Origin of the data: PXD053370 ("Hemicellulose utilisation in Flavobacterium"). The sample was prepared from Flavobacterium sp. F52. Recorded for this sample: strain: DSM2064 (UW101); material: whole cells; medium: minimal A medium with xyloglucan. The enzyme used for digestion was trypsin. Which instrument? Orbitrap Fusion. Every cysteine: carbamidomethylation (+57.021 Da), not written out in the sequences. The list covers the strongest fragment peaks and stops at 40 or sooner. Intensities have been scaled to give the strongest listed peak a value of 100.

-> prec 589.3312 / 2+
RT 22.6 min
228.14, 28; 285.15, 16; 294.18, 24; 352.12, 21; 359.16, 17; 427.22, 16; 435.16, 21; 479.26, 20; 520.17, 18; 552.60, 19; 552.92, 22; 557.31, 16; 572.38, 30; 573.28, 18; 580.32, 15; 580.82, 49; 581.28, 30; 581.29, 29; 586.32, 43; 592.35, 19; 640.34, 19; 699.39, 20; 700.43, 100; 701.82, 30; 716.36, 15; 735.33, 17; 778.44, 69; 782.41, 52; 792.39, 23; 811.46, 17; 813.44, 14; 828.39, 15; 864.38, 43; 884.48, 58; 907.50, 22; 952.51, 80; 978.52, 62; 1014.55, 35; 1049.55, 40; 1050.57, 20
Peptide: KAAESVINAFK
Est. probability: 99%
Modifications: none
Molecular formula: C53H88N14O16
Mass error: -2.1 ppm
Intensity explained: 39%
Peak labels:
285.15: b6-NH3^2
294.18: y2
479.26: y4
580.32: p-H2O^2
580.82: p-NH3^2
586.32: b6
592.35: y5
699.39: b7
778.44: y7
813.44: b8
884.48: b9
907.50: y8
978.52: y9
1049.55: y10